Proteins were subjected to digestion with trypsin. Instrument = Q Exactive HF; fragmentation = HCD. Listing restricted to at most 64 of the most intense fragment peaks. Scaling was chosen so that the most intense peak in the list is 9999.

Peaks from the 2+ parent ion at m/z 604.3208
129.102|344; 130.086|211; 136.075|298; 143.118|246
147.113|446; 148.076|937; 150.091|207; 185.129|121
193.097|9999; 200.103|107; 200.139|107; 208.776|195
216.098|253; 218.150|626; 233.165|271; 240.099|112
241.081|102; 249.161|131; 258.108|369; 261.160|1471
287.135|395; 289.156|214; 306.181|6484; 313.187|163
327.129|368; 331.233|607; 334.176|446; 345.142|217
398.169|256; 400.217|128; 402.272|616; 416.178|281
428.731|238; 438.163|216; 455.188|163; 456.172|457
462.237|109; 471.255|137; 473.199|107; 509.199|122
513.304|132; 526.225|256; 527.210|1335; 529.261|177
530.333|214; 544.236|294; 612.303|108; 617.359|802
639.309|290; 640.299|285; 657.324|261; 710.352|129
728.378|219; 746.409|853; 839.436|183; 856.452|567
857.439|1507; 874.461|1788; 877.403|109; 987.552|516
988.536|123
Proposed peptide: [Carbamidomethyl]-YIQESQALAK, 85%
PTMs: carbamidomethylation on the N-terminus
Chemical formula: C53H86N14O18
Monoisotopic mass: 1206.6245 Da
Mass error: +2.1 ppm
Share of listed intensity explained: 77%
Assigned peaks: 193.10 -> a1; 306.18 -> a2; 874.46 -> y8; 857.44 -> y8-NH3; 746.41 -> y7; 617.36 -> y6; 218.15 -> y2; 402.27 -> y4; 331.23 -> y3; 856.45 -> y8-H2O; 987.55 -> y9; 334.18 -> b2; 147.11 -> y1; 287.14 -> internal-SQA; 258.11 -> internal-QE; 327.13 -> internal-QES-H2O; 129.10 -> y1-H2O; 136.08 -> imm Y; 416.18 -> internal-ESQA; 216.10 -> internal-SQ; 428.73 -> y8-H2O++; 345.14 -> internal-QES; 530.33 -> y5; 130.09 -> y1-NH3; 313.19 -> internal-QAL; 513.30 -> y5-NH3; 400.22 -> internal-SQAL; 185.13 -> internal-AL; 240.10 -> internal-QE-H2O; 877.40 -> b7; 462.24 -> b3; 200.14 -> y2-H2O; 200.10 -> internal-QA; 473.20 -> internal-QESQ